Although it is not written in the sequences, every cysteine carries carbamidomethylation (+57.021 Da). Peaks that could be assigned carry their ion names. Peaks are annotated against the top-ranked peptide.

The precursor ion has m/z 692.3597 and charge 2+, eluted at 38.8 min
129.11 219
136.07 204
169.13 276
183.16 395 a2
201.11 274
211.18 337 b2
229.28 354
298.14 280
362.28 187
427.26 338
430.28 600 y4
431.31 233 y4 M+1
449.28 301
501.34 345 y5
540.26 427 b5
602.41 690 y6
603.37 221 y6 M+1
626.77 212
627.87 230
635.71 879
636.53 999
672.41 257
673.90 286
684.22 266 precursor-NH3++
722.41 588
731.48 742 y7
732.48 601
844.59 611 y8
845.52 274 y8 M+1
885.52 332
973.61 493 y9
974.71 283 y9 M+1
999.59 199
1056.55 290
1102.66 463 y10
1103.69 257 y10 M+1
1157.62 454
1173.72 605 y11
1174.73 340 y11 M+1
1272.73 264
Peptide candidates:
  LPAEELETAPASR, 0.99
Formula: C59H98N16O22
Precursor error: +0.5 ppm
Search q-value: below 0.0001
From protein: Sporozoite protein with an altered thrombospondin repeat SPATR (TGME49_293900, A0A125YR89)
Residues: 299-311
Observed mass: 1382.705 Da

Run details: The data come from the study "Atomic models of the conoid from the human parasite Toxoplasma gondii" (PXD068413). Sampled organism(s): Toxoplasma gondii. Cryo-EM structures of the Toxoplasma gondii conoid complexes were determined and conoid proteins identified. Proteomics of isolated conoid preparations (gel-separated, pooled sections) supported protein identification; a single run is deposited. The proteins had been digested by trypsin. What were the spectra measured on? Orbitrap Eclipse. Fragment m/z values are accurate only to about 0.5.